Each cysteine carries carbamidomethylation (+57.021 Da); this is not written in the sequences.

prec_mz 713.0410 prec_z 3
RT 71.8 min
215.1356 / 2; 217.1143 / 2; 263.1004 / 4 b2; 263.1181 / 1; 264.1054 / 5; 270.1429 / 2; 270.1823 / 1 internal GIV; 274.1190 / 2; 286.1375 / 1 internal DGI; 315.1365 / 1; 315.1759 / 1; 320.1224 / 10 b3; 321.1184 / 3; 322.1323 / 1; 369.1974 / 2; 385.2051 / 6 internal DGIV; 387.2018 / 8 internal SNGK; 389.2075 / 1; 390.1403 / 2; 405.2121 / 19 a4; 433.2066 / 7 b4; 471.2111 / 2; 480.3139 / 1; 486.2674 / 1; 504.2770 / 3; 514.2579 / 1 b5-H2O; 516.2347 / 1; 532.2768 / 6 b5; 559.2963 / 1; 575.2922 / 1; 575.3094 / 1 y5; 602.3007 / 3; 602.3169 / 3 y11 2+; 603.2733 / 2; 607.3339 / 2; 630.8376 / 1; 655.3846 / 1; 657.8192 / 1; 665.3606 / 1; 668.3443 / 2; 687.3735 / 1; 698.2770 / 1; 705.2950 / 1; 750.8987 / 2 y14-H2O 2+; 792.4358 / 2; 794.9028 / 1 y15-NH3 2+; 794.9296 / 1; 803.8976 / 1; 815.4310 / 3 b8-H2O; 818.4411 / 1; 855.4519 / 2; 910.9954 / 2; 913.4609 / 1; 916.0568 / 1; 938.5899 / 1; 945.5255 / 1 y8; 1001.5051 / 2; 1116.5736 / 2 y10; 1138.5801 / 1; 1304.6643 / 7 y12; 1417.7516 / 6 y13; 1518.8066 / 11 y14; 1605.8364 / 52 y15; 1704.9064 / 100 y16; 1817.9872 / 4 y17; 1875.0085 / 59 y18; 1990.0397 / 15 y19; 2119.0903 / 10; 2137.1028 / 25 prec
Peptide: FDGIVSTITSNGKEIIEEGK [99%]
PTMs: none; Chemical formula: C93H153N23O34; Calculated mass: 2136.0950 Da; Precursor error: +2.9 ppm; Matched intensity: 83%; Bond coverage: 12 of 19; Source protein: Gas vesicle protein (SAMN05444388_10552, A0A1M5NN03); Protein's organism: Flavobacterium johnsoniae; Residues the ladder does not order: N11-G12, K13-I15, I16-K20

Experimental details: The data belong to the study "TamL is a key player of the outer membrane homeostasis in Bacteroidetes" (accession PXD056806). The sample was prepared from Flavobacterium johnsoniae. Enzyme: trypsin. Spectra from timsTOF Pro.